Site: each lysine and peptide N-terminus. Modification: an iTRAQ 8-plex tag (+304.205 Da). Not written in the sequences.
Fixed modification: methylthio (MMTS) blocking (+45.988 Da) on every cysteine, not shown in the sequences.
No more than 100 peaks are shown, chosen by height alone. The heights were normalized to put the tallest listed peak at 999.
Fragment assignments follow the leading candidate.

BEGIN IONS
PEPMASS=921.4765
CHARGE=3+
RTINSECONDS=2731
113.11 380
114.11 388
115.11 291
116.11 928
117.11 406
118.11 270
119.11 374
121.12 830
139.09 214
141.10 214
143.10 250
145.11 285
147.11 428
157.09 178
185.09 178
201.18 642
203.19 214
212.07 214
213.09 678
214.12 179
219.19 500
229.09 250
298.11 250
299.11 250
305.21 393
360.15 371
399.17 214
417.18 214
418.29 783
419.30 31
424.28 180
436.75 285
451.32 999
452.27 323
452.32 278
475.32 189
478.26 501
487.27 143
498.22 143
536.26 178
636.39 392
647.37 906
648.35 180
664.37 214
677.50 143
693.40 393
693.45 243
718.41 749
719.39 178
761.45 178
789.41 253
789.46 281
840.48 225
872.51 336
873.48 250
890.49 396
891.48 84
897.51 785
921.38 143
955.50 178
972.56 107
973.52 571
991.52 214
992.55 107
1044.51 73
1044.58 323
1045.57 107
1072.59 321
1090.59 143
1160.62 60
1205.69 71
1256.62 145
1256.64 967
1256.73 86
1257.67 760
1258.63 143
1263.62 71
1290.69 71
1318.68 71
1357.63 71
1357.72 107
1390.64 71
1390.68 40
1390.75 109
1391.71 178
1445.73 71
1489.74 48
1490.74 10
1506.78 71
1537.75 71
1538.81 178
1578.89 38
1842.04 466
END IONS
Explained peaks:
451.32  y1
636.39  y3
840.48  y5
897.51  y6
1044.58  y7
1256.64  y9
1357.72  y10
418.29  b1
475.32  b2
647.37  b4
718.41  b5
890.49  b7
991.52  b8
1090.59  b9
1318.68  b11
1506.78  b13
973.52  b8-18
1072.59  b9-18
1489.74  b13-17
1290.69  a11
360.15  internal PDF
417.18  internal PDFG
305.21  tag ion
113.11  reporter
114.11  reporter
115.11  reporter
116.11  reporter
117.11  reporter
118.11  reporter
119.11  reporter
121.12  reporter
419.30  b1 M+1
1490.74  b13-17 M+1
Rank 1: IGGDAATTVNNSTPDFGFGGQK
Confidence: 99%
PTMs: only the fixed ones
Molecular formula: C106[13C]14H188N32[15N]2O40
Matched intensity: 50%
Backbone bonds with an ion: 15 of 21
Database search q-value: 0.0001
Protein: Far upstream element-binding protein 2 (KHSRP, Q92945)
Protein positions: 88-109
Observed mass: 2761.408 Da
Order taken from the database: G3-D4, A6-T7, P14-D15, F18-G19, G20-Q21

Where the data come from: The sample material stems from Homo sapiens. Proteolysis was carried out with trypsin. Instrument: TripleTOF 5600.